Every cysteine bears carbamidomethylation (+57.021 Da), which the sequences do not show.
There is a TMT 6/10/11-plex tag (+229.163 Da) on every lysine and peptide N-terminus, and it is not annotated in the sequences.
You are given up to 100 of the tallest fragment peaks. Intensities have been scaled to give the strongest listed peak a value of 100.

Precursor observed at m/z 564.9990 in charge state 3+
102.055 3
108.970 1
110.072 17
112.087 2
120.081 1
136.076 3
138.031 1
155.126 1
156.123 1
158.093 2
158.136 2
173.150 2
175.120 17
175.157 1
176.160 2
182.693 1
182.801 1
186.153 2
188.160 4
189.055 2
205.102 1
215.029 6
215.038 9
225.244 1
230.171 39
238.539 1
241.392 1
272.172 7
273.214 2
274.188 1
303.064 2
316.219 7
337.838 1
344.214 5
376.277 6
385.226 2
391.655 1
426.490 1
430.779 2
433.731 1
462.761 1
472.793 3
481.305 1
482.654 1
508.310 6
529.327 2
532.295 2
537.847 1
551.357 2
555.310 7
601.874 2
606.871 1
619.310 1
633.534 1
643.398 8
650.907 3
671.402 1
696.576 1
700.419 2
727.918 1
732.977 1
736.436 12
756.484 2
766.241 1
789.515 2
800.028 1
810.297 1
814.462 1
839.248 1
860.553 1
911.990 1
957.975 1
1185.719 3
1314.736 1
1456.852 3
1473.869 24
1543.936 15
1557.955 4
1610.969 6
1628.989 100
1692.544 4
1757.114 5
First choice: NM(ox)QLTAGSKLR
Estimated probability: 90%
Other candidates: none close
Formula: C66[13C]8H131N19[15N]2O21S
Calculated mass: 1691.9758 Da
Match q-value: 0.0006
From protein: Pre-mRNA-splicing factor SPF27 (BCAS2, O75934)
Neutral mass: 1691.975 Da
Residues whose order the peaks leave open: G7-L10
Annotation: immonium R-NH3 112.09 | y1-NH3 158.09 | y1 175.12 | whole tag 230.17 | a1 316.22 | b1 344.21 | y6^2+ 430.78 | y7-NH3^2+ 472.79 | y7^2+ 481.31 | y8^2+ 537.85 | b3-CH4SO 555.31 | y9^2+ 601.87 | b3 619.31 | y5 789.52 | y6 860.55 | y9-NH3 1185.72

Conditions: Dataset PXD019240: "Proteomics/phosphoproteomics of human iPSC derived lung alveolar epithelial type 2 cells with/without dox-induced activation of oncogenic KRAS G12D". The sample material stems from Homo sapiens. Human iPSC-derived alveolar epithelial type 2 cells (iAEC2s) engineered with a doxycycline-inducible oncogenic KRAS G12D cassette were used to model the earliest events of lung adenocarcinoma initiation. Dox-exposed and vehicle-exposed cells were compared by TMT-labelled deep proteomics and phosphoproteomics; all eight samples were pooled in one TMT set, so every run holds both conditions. The sample: strain: iPSC line with NKX2-1 GFP and SFTPC tdTomato reporters; material: iPSC-derived alveolar epithelial type 2 cells; genotype: doxycycline-inducible KRAS G12D in AAVS1; extract: whole proteome; tmt mix: doxycycline vs vehicle. Protease used: trypsin. Analysis was carried out on Q Exactive HF-X. Fragment m/z values are singly charged equivalents where a charge could be assigned, and as recorded otherwise.